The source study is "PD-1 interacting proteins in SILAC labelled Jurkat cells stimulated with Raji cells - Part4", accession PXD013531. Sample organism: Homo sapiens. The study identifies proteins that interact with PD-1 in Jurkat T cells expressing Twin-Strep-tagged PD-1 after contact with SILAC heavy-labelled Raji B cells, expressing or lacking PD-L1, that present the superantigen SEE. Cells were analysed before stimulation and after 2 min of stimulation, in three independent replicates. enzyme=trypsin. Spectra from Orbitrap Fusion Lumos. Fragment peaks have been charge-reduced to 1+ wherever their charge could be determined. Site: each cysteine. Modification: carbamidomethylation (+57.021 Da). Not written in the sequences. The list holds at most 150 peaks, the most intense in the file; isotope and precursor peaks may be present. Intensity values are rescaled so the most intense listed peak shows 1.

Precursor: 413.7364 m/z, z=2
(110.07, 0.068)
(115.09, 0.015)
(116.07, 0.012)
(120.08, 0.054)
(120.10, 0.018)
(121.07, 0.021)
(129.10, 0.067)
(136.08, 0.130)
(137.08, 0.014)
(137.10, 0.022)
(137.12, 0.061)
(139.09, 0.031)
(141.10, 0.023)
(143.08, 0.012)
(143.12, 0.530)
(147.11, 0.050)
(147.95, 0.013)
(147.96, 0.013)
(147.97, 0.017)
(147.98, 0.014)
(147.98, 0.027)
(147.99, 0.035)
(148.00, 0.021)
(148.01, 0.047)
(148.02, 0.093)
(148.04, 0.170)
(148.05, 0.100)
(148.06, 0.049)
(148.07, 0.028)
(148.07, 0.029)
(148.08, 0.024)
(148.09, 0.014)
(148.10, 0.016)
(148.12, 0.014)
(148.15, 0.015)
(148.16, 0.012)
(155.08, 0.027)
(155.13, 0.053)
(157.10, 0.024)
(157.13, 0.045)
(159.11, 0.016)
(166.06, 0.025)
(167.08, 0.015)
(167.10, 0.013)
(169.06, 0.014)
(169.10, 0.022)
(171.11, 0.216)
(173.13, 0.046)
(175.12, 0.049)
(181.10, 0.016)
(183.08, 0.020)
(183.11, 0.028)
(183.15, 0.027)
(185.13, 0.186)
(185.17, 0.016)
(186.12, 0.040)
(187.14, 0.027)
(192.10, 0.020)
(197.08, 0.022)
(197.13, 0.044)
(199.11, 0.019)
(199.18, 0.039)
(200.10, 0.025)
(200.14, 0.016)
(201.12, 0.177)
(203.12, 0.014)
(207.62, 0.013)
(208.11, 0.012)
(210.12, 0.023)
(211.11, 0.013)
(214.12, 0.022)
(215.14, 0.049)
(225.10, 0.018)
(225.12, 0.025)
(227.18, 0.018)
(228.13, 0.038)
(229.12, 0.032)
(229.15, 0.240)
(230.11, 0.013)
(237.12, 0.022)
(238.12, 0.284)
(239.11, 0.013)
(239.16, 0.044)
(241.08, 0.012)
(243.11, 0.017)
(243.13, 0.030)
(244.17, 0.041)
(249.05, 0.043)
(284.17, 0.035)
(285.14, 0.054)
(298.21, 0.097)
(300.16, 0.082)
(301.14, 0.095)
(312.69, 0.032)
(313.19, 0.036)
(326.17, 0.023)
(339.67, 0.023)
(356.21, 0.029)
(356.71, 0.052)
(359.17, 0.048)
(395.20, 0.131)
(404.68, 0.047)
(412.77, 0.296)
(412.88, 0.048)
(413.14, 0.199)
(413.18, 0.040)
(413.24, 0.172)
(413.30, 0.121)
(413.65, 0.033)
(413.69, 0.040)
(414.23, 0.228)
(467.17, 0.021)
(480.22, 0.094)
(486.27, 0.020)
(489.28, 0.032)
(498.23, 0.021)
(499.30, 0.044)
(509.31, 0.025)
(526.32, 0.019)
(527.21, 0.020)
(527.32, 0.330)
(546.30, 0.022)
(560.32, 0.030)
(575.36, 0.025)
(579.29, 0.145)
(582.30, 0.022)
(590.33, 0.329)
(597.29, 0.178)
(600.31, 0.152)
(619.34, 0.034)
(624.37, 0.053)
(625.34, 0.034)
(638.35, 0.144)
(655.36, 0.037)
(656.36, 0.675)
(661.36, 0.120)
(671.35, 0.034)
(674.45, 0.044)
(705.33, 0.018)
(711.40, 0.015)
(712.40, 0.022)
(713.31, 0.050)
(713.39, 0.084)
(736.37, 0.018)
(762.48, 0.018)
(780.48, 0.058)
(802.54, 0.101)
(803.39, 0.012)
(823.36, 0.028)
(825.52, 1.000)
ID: GLELTQR(+10.01) [0.85]
Mods: a heavy SILAC label on R7; Formula: C28[13C]6H61N7[15N]4O12; Monoisotopic mass: 825.4584 Da; Precursor error: -0.2 ppm; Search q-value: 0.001; Species: Homo sapiens; Observed mass: 825.458 Da; Order not fixed by the main ion series: G1-L2, L4-T5
Labelled peaks: 185.13 (y1); 313.19 (y2); 527.32 (y4); 656.36 (y5); 171.11 (b2); 300.16 (b3); 509.31 (y4-H2O); 638.35 (y5-H2O); 143.12 (a2)